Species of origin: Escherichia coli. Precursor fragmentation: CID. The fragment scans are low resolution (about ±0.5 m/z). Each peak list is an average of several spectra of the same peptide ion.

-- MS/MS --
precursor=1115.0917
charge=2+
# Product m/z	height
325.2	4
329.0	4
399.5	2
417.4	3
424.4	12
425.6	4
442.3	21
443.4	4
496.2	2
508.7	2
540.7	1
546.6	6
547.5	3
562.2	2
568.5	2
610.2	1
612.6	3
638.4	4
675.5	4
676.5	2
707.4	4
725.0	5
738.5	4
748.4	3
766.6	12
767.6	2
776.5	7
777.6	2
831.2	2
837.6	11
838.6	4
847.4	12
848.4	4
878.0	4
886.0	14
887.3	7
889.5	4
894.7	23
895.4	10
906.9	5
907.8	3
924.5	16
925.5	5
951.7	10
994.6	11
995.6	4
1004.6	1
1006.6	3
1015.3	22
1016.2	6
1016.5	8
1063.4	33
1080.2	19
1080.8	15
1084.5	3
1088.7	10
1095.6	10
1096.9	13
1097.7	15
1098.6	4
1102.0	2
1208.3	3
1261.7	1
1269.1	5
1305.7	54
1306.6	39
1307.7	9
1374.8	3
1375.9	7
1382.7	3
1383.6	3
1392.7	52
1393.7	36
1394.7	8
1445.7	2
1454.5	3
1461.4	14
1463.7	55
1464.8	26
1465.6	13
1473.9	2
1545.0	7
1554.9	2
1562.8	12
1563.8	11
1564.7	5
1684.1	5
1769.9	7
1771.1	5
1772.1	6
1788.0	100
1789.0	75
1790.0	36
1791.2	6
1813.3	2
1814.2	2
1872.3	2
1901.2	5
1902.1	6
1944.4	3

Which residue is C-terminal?
R = arginine.

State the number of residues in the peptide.
20 amino acid residues.

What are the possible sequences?
AEKLPQVASPLTFATEEEIR, 99%

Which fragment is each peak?
776.5 y6 | 847.4 y7 | 994.6 y8 | 1095.6 y9 | 1305.7 y11 | 1392.7 y12 | 1463.7 y13 | 1562.8 y14 | 1788.0 y16 | 894.7 y16²⁺ | 1015.3 y18²⁺ | 442.3 b4 | 766.6 b7 | 837.6 b8 | 924.5 b9 | 1382.7 b13 | 1554.9 b15 | 1374.8 y12-H2O | 1445.7 y13-H2O | 1769.9 y16-H2O | 424.4 b4-H2O | 748.4 b7-H2O | 1004.6 b10-NH3 | 738.5 a7 | 443.4 b4 13C | 767.6 b7 13C | 777.6 y6 13C | 838.6 b8 13C | 848.4 y7 13C | 925.5 b9 13C | 995.6 y8 13C | 1306.6 y11 13C | 1383.6 b13 13C | 1393.7 y12 13C | 1464.8 y13 13C | 1563.8 y14 13C | 1771.1 y16-H2O 13C | 1789.0 y16 13C

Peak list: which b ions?
b4, b7, b8, b9, b13 and b15.